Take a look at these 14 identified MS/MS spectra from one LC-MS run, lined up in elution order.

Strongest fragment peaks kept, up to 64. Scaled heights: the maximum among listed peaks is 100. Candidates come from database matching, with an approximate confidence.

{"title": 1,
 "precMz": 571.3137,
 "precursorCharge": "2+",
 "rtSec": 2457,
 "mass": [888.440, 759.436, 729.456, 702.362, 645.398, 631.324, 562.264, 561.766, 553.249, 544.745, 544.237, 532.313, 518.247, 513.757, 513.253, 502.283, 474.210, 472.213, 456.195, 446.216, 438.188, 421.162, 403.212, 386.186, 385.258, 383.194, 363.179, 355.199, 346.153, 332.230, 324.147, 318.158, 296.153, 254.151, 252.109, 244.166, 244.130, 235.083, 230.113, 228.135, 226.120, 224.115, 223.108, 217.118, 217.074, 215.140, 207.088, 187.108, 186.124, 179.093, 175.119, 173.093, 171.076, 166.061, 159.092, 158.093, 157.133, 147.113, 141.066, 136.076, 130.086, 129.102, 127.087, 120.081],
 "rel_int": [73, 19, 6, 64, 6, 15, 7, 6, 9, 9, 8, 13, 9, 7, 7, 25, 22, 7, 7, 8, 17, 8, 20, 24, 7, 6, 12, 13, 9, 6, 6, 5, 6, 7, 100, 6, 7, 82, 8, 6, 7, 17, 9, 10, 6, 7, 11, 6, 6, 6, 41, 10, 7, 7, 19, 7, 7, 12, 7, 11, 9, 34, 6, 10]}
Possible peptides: {"[Gln->pyro-Glu]-QSAINIAEGKK": "fairly confident, 90%"}
Molecular formula: C49H84N14O17
Bonds covered: 5 of 10
Residues whose order the peaks leave open: Q1-I4, A7-E8, G9-K10
Assigned peaks: 147.113 y1 +K; 332.230 y3 +GK; 532.313 y5 +AE; 645.398 y6 +I; 759.436 y7 +N; 383.194 b4; 129.102 y1-H2O; 130.086 y1-NH3; 171.076 a2; 355.199 a4

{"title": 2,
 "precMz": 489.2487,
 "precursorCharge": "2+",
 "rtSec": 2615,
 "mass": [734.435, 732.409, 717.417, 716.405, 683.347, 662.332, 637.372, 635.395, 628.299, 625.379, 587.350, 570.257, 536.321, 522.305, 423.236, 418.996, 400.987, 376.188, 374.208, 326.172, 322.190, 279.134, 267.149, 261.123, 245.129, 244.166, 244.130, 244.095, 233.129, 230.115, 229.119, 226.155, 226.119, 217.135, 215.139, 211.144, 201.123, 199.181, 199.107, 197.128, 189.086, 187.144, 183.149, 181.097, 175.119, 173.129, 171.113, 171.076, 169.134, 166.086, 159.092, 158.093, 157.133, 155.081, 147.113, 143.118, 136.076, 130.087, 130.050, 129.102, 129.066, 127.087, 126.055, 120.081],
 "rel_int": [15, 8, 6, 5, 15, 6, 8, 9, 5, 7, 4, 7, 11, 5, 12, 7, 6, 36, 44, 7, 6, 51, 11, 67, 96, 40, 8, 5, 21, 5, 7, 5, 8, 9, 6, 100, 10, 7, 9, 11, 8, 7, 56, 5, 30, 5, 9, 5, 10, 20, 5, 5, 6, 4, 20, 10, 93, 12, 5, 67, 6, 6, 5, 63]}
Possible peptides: {"FFLEEHR": "fairly confident, 90%"}
Molecular formula: C46H64N12O12
Bonds covered: 3 of 6
Residues whose order the peaks leave open: E4-H6
Assigned peaks: 175.119 y1 +R; 570.257 y4 +EEH; 683.347 y5 +L; 158.093 y1-NH3; 267.149 a2; 120.081 Imm-F

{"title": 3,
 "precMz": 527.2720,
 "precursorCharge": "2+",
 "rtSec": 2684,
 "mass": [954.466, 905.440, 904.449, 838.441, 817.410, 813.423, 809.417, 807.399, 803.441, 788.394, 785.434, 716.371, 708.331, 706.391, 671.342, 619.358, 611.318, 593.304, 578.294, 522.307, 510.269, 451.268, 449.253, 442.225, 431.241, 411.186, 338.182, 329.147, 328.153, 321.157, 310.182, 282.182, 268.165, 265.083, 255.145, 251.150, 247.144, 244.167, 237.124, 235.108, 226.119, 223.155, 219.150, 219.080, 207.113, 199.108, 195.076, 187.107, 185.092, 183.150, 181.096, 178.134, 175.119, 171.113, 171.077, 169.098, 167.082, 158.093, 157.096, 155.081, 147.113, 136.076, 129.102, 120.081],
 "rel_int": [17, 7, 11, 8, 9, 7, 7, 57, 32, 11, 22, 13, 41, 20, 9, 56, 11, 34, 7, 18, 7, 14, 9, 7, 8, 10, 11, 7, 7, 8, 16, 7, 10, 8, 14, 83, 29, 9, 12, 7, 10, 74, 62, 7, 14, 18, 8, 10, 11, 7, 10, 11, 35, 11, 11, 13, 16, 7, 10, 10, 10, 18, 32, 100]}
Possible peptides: {"VFVDSAYPR": "confident, 99%"}
Molecular formula: C49H72N12O14
Bonds covered: 5 of 8
Residues whose order the peaks leave open: S5-P8
Assigned peaks: 175.119 y1 +R; 593.304 y5; 708.331 y6 +D; 807.399 y7 +V; 954.466 y8 +F; 247.144 b2 +VF; 158.093 y1-NH3; 255.145 y2-NH3; 219.150 a2; 120.081 Imm-F; 136.076 Imm-Y

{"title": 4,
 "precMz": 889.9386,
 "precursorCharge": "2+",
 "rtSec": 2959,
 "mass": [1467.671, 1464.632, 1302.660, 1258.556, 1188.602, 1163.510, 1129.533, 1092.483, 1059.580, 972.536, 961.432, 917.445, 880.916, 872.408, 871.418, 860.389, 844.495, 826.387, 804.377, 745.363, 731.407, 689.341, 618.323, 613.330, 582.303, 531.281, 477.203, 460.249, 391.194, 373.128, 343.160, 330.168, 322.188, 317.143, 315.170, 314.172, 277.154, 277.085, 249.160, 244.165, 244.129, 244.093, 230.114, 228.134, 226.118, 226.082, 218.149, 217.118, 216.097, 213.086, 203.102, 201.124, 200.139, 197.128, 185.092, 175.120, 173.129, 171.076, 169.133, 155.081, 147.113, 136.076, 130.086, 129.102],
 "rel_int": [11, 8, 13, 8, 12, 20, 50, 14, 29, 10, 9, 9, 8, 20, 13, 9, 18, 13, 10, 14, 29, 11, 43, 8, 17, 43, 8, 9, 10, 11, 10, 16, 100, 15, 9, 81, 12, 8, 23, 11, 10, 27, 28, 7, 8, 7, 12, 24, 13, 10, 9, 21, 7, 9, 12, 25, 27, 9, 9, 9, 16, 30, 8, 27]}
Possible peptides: {"SLEM[Oxidation]NESQIISANGAAK": "confident, 99%"}
Molecular formula: C72H123N21O29S
Bonds covered: 13 of 16
Residues whose order the peaks leave open: S1-L2, N13-A15
Assigned peaks: 147.113 y1 +K; 218.149 y2 +A; 460.249 y5 +NGA; 531.281 y6 +A; 618.323 y7 +S; 731.407 y8 +I; 844.495 y9 +I; 972.536 y10 +Q; 1059.580 y11 +S; 1188.602 y12 +E; 1302.660 y13 +N; 201.124 b2 +SL; 330.168 b3 +E; 477.203 b4 +M[Oxidation]; 129.102 y1-H2O; 130.086 y1-NH3; 200.139 y2-H2O; 173.129 a2; 880.916 parent-H2O^2

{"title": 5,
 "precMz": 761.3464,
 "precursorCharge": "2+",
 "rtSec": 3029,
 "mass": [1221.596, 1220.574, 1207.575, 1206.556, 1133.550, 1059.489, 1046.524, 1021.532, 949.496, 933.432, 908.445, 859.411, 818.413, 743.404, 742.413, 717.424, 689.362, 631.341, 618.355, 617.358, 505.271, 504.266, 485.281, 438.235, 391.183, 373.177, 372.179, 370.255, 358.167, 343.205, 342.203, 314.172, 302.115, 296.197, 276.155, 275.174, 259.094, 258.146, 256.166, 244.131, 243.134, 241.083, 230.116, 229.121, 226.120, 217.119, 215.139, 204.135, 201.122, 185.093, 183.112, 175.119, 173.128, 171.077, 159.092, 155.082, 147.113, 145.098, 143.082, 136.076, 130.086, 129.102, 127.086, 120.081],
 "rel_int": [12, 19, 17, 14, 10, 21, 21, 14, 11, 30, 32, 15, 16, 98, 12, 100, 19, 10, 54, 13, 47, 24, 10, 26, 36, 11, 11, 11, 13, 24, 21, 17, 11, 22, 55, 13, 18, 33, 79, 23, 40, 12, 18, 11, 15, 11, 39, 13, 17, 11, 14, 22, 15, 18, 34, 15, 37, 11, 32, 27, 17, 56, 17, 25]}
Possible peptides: {"WDSSIDESGVEAAR": "fairly confident, 90%"}
Molecular formula: C63H96N18O26
Bonds covered: 7 of 13
Residues whose order the peaks leave open: W1-D2, S8-A13
Assigned peaks: 175.119 y1 +R; 689.362 y7; 818.413 y8 +E; 933.432 y9 +D; 1046.524 y10 +I; 1133.550 y11 +S; 1220.574 y12 +S; 302.115 b2 +WD; 159.092 Imm-W

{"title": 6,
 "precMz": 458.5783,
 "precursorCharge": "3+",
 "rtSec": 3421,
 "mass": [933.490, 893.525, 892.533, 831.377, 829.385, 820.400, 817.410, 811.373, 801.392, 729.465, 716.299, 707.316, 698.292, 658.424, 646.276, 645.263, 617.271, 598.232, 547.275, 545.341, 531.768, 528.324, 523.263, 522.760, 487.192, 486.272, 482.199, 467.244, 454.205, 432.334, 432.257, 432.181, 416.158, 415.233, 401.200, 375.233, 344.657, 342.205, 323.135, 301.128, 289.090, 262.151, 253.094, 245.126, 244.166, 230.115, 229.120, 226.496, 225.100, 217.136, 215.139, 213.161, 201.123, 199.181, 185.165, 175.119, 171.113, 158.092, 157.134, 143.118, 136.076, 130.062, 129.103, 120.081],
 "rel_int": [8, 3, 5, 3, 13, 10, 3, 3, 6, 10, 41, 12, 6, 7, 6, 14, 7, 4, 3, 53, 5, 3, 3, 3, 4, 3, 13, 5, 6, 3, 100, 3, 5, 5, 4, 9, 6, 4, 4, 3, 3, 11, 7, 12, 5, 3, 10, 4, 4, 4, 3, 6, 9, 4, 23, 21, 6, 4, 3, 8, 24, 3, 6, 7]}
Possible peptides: {"TQDHYAILGLSR": "confident, 99%"}
Molecular formula: C60H96N18O19
Bonds covered: 9 of 11
Residues whose order the peaks leave open: T1-Q2, D3-H4
Assigned peaks: 175.119 y1 +R; 262.151 y2 +S; 375.233 y3 +L; 432.257 y4 +G; 545.341 y5 +L; 658.424 y6 +I; 729.465 y7 +A; 892.533 y8 +Y; 230.115 b2 +TQ; 482.199 b4 +DH; 645.263 b5 +Y; 323.135 b5^2; 716.299 b6 +A; 829.385 b7 +I; 158.092 y1-NH3; 245.126 y2-NH3; 415.233 y4-NH3; 698.292 b6-H2O; 811.373 b7-H2O; 454.205 a4; 617.271 a5; 801.392 a7; 143.118 int LG-CO; 171.113 int LG; 201.123 int LS; 225.100 int DH-CO; 253.094 int DH; 301.128 int HY; 416.158 int DHY; 487.192 int DHYA; 136.076 Imm-Y

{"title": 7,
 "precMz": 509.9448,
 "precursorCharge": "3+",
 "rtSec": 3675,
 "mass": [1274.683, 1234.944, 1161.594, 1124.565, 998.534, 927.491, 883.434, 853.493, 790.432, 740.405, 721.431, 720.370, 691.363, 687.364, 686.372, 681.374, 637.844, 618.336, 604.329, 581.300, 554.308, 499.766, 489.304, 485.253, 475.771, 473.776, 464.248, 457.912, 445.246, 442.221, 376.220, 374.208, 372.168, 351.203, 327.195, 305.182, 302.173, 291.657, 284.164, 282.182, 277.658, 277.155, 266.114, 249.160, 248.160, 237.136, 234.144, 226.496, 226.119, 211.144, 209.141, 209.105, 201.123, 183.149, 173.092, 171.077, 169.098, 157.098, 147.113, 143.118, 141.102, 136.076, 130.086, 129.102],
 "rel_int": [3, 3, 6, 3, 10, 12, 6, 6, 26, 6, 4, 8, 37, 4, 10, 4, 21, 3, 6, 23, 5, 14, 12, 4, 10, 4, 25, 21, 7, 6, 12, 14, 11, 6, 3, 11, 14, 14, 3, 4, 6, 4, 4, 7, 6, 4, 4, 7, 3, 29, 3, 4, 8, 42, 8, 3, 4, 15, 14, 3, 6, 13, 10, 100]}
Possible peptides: {"GVPLYAHVSDLAGTK": "confident, 99%"}
Molecular formula: C69H110N18O21
Bonds covered: 13 of 14
Residues whose order the peaks leave open: G1-V2
Assigned peaks: 147.113 y1 +K; 248.160 y2 +T; 305.182 y3 +G; 376.220 y4 +A; 489.304 y5 +L; 604.329 y6 +D; 691.363 y7 +S; 790.432 y8 +V; 927.491 y9 +H; 464.248 y9^2; 998.534 y10 +A; 499.766 y10^2; 1161.594 y11 +Y; 581.300 y11^2; 1274.683 y12 +L; 637.844 y12^2; 686.372 y13^2 +P; 457.912 y13^3; 157.098 b2 +GV; 130.086 y1-NH3; 129.102 a2; 183.149 int PL-CO; 209.105 int AH; 209.141 int HV-CO; 211.144 int PL; 237.136 int HV; 249.160 int LY-CO; 277.155 int LY; 372.168 int YAH; 374.208 int PLY; 445.246 int PLYA; 485.253 int LYAH; 681.374 int PLYAHV; 136.076 Imm-Y

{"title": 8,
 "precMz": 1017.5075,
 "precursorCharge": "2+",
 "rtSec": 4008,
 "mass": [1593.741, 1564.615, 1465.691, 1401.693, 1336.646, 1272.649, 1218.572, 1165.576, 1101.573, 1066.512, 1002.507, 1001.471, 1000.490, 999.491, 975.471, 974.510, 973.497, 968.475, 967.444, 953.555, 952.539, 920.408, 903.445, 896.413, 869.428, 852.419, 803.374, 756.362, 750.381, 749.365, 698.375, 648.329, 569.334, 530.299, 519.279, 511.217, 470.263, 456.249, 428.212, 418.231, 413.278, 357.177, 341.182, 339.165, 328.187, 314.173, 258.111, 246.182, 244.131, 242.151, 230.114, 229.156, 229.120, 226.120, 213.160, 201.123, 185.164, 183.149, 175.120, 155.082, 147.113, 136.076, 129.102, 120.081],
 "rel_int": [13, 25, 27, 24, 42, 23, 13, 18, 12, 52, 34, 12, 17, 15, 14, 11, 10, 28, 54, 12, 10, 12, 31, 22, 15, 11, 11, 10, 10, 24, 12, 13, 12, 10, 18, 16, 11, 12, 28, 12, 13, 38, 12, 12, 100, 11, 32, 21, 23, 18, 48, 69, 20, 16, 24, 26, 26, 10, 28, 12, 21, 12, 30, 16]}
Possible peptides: {"VLDLQEGNVVAM[Oxidation]TETGDVK": "confident, 99%"}
Molecular formula: C85H144N22O33S
Bonds covered: 15 of 18
Residues whose order the peaks leave open: V1-L2, G7-N8, G16-D17
Assigned peaks: 147.113 y1 +K; 246.182 y2 +V; 418.231 y4 +GD; 519.279 y5 +T; 648.329 y6 +E; 749.365 y7 +T; 896.413 y8 +M[Oxidation]; 967.444 y9 +A; 1066.512 y10 +V; 1165.576 y11 +V; 1336.646 y13 +GN; 1465.691 y14 +E; 1593.741 y15 +Q; 213.160 b2 +VL; 328.187 b3 +D; 569.334 b5 +LQ; 698.375 b6 +E; 129.102 y1-H2O; 229.156 y2-NH3; 903.445 y9-CH4SO; 1002.507 y10-CH4SO; 1272.649 y13-CH4SO; 1401.693 y14-CH4SO; 852.419 b8-NH3; 185.164 a2; 201.123 int LD-CO; 229.120 int LD; 230.114 int QE-CO; 242.151 int LQ; 258.111 int QE; 357.177 int DLQ; 428.212 int LQEG; 470.263 int LDLQ

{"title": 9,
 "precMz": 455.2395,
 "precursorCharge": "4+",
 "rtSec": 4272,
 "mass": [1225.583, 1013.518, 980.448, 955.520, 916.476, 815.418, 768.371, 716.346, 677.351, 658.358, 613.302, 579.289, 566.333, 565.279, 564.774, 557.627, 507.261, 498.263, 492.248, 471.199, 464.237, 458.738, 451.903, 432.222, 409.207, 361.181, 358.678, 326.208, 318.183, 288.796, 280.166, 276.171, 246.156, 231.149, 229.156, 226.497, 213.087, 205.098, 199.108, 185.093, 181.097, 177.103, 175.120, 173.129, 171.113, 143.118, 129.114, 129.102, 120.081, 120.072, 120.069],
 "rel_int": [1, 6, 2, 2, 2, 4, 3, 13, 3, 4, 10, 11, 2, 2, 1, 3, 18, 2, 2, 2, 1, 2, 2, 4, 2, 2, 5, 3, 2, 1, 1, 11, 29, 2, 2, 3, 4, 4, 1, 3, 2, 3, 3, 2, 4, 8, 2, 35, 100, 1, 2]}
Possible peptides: {"FGIFKPDPTVHFADAR": "confident, 99%"}
Molecular formula: C86H124N22O22
Bonds covered: 15 of 15
Residues whose order the peaks leave open: none
Assigned peaks: 175.120 y1 +R; 246.156 y2 +A; 361.181 y3 +D; 181.097 y3^2; 432.222 y4 +A; 579.289 y5 +F; 716.346 y6 +H; 358.678 y6^2; 815.418 y7 +V; 916.476 y8 +T; 458.738 y8^2; 1013.518 y9 +P; 507.261 y9^2; 564.774 y10^2 +D; 1225.583 y11 +P; 613.302 y11^2; 409.207 y11^3; 677.351 y12^2 +K; 451.903 y12^3; 557.627 y15^3 +GIF; 205.098 b2 +FG; 318.183 b3 +I; 498.263 y9-H2O^2; 177.103 a2; 143.118 int GI-CO; 171.113 int GI; 185.093 int PD-CO; 199.108 int PT; 213.087 int PD; 276.171 int FK; 471.199 int HFAD; 120.081 Imm-F; 129.114 Imm-R; 565.279 y10^2 iso1

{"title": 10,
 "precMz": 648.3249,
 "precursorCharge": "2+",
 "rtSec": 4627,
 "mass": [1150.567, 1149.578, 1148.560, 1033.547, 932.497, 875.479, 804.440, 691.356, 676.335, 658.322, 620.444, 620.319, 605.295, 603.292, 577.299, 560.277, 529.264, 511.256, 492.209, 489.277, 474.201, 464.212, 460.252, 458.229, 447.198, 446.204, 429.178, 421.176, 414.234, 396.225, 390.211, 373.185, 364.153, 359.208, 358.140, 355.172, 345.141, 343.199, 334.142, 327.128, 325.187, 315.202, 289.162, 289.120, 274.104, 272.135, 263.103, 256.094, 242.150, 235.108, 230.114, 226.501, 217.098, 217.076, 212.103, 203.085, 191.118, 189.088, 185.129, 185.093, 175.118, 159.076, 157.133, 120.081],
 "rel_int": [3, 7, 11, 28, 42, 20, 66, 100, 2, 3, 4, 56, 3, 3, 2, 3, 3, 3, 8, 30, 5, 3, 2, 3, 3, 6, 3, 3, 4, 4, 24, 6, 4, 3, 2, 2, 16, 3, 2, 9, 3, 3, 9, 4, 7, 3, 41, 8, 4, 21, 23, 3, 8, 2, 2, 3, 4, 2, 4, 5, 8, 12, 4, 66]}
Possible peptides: {"FDTGALAMVTGGR": "confident, 99%"}
Molecular formula: C55H90N16O18S
Bonds covered: 11 of 12
Residues whose order the peaks leave open: none
Assigned peaks: 175.118 y1 +R; 289.162 y3 +GG; 390.211 y4 +T; 489.277 y5 +V; 620.319 y6 +M; 691.356 y7 +A; 804.440 y8 +L; 875.479 y9 +A; 932.497 y10 +G; 1033.547 y11 +T; 1148.560 y12 +D; 263.103 b2 +FD; 364.153 b3 +T; 421.176 b4 +G; 492.209 b5 +A; 605.295 b6 +L; 676.335 b7 +A; 272.135 y3-NH3; 373.185 y4-NH3; 603.292 y6-NH3; 474.201 b5-H2O; 658.322 b7-H2O; 235.108 a2; 464.212 a5; 577.299 a6; 157.133 int AL-CO; 159.076 int TG; 185.129 int AL; 203.085 int AM; 212.103 int TGA-H2O; 230.114 int TGA; 242.150 int GAL; 256.094 int DTG-H2O; 274.104 int DTG; 343.199 int TGAL; 345.141 int DTGA; 120.081 Imm-F

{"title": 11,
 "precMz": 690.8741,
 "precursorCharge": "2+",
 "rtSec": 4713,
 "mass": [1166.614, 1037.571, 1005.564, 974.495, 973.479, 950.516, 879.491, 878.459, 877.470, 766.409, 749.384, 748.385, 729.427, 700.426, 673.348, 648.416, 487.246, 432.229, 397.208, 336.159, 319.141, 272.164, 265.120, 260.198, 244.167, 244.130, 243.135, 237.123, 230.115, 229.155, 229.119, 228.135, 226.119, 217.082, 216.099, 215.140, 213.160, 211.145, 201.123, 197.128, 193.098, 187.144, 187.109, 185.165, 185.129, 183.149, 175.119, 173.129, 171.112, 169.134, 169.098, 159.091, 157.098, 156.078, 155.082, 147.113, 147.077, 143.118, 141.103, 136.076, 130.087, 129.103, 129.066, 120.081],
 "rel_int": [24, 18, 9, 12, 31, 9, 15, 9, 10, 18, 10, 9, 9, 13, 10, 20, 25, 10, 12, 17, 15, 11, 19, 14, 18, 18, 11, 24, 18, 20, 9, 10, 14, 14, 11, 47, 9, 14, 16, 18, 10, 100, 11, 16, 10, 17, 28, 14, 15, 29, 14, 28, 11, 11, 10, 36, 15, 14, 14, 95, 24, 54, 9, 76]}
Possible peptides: {"TLESAIQQLSYK": "confident, 99%"}
Molecular formula: C61H101N15O21
Bonds covered: 7 of 11
Residues whose order the peaks leave open: T1-L2, Q7-L9, S10-Y11
Assigned peaks: 147.113 y1 +K; 397.208 y3 +SY; 766.409 y6 +QQL; 879.491 y7 +I; 950.516 y8 +A; 1037.571 y9 +S; 1166.614 y10 +E; 215.140 b2 +TL; 129.103 y1-H2O; 130.087 y1-NH3; 748.385 y6-H2O; 749.384 y6-NH3; 197.128 b2-H2O; 187.144 a2; 136.076 Imm-Y

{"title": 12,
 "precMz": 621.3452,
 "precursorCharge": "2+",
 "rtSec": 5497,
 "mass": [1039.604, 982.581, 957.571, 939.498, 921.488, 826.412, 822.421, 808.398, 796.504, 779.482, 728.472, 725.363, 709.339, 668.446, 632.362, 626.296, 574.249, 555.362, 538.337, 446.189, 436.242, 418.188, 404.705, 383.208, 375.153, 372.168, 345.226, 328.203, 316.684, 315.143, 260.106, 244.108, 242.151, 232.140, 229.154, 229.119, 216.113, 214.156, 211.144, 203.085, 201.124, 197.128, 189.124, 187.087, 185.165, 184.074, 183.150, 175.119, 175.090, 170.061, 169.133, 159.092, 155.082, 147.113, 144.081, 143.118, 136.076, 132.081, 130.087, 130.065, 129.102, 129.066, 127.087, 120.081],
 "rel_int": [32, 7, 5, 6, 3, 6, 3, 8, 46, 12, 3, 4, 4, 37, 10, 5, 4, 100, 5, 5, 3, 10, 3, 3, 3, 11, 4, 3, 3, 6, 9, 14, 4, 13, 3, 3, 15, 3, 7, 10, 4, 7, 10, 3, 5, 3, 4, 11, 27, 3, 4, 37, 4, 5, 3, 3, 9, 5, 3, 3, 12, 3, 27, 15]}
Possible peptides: {"AMGWQIPLIGR": "confident, 99%"}
Molecular formula: C57H92N16O13S
Bonds covered: 8 of 10
Residues whose order the peaks leave open: A1-M2, P7-L8
Assigned peaks: 175.119 y1 +R; 232.140 y2 +G; 345.226 y3 +I; 555.362 y5 +PL; 668.446 y6 +I; 796.504 y7 +Q; 982.581 y8 +W; 1039.604 y9 +G; 203.085 b2 +AM; 260.106 b3 +G; 446.189 b4 +W; 574.249 b5 +Q; 328.203 y3-NH3; 538.337 y5-NH3; 779.482 y7-NH3; 175.090 a2; 418.188 a4; 183.150 int IP-CO; 211.144 int IP; 214.156 int QI-CO; 216.113 int GW-CO; 242.151 int QI; 244.108 int GW; 315.143 int WQ; 372.168 int GWQ; 159.092 Imm-W

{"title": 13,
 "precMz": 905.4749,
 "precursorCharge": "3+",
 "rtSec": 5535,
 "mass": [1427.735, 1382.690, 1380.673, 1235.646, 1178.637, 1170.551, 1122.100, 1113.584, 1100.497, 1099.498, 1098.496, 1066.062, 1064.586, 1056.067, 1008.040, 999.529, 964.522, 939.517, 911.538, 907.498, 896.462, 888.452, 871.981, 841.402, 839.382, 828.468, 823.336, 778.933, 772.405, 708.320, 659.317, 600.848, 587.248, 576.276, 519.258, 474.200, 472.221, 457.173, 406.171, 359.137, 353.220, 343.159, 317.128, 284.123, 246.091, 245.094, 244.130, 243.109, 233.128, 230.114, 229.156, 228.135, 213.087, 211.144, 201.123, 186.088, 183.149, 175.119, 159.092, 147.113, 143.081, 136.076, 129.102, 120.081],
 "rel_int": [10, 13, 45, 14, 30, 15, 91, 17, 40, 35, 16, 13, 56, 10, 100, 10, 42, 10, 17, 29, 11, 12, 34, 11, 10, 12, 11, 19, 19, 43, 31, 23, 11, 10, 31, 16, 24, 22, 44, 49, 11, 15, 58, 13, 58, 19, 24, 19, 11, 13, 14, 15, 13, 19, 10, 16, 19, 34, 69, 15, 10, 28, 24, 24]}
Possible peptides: {"[Acetyl]-AMNLDLSNASVIQDEQGRPFIVVR": "confident, 99%"}
Molecular formula: C117H192N34O38S
Bonds covered: 12 of 23
Residues whose order the peaks leave open: A1-M2, I12-D14, E15-V23
Assigned peaks: 175.119 y1 +R; 600.848 y10^2; 778.933 y13^2 +IQD; 828.468 y14^2 +V; 871.981 y15^2 +S; 907.498 y16^2 +A; 964.522 y17^2 +N; 1008.040 y18^2 +S; 1064.586 y19^2 +L; 1122.100 y20^2 +D; 1178.637 y21^2 +L; 1235.646 y22^2 +N; 245.094 b2 +[Acetyl]-AM; 359.137 b3 +N; 472.221 b4 +L; 587.248 b5 +D; 999.529 y18-NH3^2; 1056.067 y19-NH3^2; 1113.584 y20-NH3^2; 186.088 int NA; 201.123 int LS; 228.135 int NL; 246.091 int MN; 343.159 int NLD; 474.200 int MNLD; 120.081 Imm-F

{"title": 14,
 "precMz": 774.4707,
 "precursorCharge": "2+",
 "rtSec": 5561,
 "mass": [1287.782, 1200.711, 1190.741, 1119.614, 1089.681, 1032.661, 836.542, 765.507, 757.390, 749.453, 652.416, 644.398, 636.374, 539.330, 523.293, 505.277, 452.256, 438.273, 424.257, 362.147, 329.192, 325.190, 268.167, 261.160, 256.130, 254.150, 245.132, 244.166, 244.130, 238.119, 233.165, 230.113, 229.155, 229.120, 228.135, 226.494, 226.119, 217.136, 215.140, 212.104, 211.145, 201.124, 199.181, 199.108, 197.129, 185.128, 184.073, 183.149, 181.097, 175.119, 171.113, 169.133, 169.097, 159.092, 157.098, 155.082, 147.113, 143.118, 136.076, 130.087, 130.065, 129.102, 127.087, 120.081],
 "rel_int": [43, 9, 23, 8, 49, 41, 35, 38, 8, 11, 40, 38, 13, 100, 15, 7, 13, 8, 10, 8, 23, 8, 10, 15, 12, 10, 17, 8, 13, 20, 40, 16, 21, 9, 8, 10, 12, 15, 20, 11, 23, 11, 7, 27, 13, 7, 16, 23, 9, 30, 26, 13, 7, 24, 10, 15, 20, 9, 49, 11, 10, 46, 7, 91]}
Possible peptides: {"FLPTGPVALLPLPGR": "confident, 99%"}
Molecular formula: C75H122N18O17
Bonds covered: 10 of 14
Residues whose order the peaks leave open: F1-L2, P6-V7, P11-L12, P13-G14
Assigned peaks: 175.119 y1 +R; 329.192 y3 +PG; 539.330 y5 +PL; 652.416 y6 +L; 765.507 y7 +L; 836.542 y8 +A; 1032.661 y10 +PV; 1089.681 y11 +G; 1190.741 y12 +T; 1287.782 y13 +P; 644.398 y13^2; 261.160 b2 +FL; 233.165 a2; 127.087 int GP-CO; 143.118 int VA-CO; 155.082 int GP; 169.133 int PV-CO; 171.113 int VA; 181.097 int PT-H2O; 183.149 int LP-CO; 185.128 int AL; 197.129 int PV; 199.108 int PT; 211.145 int LP; 238.119 int PTG-H2O; 254.150 int GPV; 256.130 int PTG; 268.167 int PVA; 325.190 int GPVA; 523.293 int PTGPVA; 120.081 Imm-F

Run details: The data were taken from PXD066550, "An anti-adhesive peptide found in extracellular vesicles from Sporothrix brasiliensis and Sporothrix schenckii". Sample species: Sporothrix sp. Protein cleavage by trypsin. The fragmentation method was HCD, and the measurements were made on Orbitrap Exploris 480.